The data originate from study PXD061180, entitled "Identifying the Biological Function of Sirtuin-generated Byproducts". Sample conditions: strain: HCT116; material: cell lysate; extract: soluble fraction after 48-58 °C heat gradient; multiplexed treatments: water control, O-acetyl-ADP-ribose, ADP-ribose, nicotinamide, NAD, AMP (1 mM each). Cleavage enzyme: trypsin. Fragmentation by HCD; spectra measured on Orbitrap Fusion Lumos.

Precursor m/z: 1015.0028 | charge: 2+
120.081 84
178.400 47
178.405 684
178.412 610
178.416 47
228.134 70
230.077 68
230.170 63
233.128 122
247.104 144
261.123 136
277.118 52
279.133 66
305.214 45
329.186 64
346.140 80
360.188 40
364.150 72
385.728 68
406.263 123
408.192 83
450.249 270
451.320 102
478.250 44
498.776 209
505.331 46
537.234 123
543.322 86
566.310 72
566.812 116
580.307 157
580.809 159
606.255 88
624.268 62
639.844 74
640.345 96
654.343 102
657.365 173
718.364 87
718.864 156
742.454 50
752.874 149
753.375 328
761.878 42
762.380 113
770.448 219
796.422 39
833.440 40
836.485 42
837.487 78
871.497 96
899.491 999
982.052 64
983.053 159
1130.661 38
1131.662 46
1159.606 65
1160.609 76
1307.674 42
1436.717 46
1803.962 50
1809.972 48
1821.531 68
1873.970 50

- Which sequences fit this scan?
  [TMTpro]-THNLEPYFESFINN
Chance of being right: 99%

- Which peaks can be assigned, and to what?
  120.081 [imm F]; 230.077 [y2-NH3]; 247.104 [y2]; 305.214 [whole tag]; 346.140 [int. FES-H2O]; 360.188 [y3]; 364.150 [int. FES]; 406.263 [b1]; 408.192 [int. PYF]; 537.234 [int. EPYF]; 543.322 [b2]; 580.307 [b7^2]; 580.809 [b7^2 isotope]; 624.268 [int. PYFES]; 657.365 [b3]; 718.364 [b9^2]; 742.454 [a4]; 752.874 [b10-H2O^2]; 761.878 [b10^2]; 770.448 [b4]; 871.497 [a5]; 899.491 [b5]; 1159.606 [b7]; 1160.609 [b7 isotope]